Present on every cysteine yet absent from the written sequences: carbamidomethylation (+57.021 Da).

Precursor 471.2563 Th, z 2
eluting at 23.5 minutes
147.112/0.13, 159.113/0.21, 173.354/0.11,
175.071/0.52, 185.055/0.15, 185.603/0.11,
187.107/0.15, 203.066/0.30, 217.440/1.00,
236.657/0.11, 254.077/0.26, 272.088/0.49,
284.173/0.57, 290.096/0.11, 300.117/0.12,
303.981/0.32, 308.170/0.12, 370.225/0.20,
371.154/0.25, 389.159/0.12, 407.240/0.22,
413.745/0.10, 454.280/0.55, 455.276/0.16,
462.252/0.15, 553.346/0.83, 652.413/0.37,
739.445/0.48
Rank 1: DSSVVGIHK - very strong
Elemental formula: C40H68N12O14
Calculated mass: 940.4978 Da
Matched intensity: 72%
Cleavages seen: 7 of 8
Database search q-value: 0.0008
Measured neutral mass: 940.498 Da
Stretches of unproven order: G6-I7
What each peak is: 147.11 -> y1, 159.11 -> internal SV-CO, 175.07 -> a2, 185.06 -> b2-H2O, 187.11 -> internal SV, 203.07 -> b2, 272.09 -> b3-H2O, 284.17 -> y2, 290.10 -> b3, 308.17 -> internal GIH, 370.23 -> y7 2+, 371.15 -> b4-H2O, 407.24 -> internal VGIH, 413.75 -> y8 2+, 454.28 -> y4, 462.25 -> precursor-H2O 2+, 553.35 -> y5, 652.41 -> y6, 739.45 -> y7

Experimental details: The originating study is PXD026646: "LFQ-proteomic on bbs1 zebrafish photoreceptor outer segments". Source species: Danio rerio. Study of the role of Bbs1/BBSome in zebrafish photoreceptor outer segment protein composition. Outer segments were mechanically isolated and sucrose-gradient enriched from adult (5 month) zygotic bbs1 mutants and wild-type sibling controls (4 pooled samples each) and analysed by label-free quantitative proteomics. Digestion enzyme: trypsin. The fragmentation method was HCD, and the measurements were made on Q Exactive HF.